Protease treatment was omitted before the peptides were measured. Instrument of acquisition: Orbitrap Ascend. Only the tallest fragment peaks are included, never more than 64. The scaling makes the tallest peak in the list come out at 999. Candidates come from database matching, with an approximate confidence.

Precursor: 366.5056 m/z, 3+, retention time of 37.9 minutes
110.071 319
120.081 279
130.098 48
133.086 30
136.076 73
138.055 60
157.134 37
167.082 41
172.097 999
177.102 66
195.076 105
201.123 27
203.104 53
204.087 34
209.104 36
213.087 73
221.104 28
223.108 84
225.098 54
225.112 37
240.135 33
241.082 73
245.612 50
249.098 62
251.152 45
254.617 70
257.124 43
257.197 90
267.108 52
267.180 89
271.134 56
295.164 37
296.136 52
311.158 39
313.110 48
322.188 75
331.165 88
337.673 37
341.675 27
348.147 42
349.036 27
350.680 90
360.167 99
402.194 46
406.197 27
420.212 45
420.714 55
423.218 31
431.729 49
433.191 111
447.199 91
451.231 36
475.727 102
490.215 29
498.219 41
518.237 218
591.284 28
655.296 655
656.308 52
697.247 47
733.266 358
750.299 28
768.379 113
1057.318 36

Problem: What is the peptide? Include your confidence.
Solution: EEALHASHGF (99%)

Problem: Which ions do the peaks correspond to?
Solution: imm. H = 110.071, imm. F = 120.081, y2 = 223.108, b2-H2O = 241.082, int. HAS = 296.136, int. ALH = 322.188, y3 = 360.167, y8^2+ = 420.212, int. HASH = 433.191, y4 = 447.199, int. EALH = 451.231, y9-H2O^2+ = 475.727, y5 = 518.237, y6 = 655.296, y7 = 768.379

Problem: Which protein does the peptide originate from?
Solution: NADH dehydrogenase [ubiquinone] 1 alpha subcomplex subunit 13 (NDUFA13, Q9P0J0), residues 131 to 140.

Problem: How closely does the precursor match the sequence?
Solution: A theoretical m/z of 366.5052 puts the error at +1.1 ppm.

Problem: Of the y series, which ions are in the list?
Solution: y2, y3, y4, y5, y6, y7 and y8.

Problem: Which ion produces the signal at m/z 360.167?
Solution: What appears at m/z 360.167 is y3, namely the last 3 residues (HGF), charge 1+.